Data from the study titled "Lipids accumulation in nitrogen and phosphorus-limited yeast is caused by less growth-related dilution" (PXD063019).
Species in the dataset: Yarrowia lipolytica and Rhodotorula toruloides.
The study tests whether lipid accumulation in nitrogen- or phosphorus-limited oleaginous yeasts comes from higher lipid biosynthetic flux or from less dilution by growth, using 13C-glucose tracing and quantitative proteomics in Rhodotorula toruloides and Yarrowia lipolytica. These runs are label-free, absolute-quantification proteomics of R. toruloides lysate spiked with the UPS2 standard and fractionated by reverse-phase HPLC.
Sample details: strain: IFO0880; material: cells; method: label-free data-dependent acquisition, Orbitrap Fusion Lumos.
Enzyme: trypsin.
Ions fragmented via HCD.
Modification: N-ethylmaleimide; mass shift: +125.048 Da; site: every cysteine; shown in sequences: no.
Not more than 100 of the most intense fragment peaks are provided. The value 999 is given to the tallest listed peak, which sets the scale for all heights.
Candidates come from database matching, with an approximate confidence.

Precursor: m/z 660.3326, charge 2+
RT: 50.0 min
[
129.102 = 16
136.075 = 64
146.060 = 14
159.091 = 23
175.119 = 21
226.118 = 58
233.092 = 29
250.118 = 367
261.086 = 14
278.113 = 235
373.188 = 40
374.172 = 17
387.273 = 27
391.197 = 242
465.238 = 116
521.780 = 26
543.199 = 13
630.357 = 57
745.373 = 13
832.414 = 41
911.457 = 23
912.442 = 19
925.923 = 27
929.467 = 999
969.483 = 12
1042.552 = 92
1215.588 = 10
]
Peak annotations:
y1 175.12
y3 387.27
y5 630.36
y7 832.41
y8 929.47
y8++ 465.24
y9 1042.55
y9++ 521.78
b2 278.11
b3 391.20
y8-H2O 911.46
y8-NH3 912.44
b2-NH3 261.09
b3-H2O 373.19
b3-NH3 374.17
a2 250.12
immonium Y 136.08
Proposed peptides:
* NYLPSDQDVLR (prob. 50%)
* NYIPSDQDVLR (prob. 50%)
The I/L forms fit the peaks equally well.
Observed mass: 1318.651 Da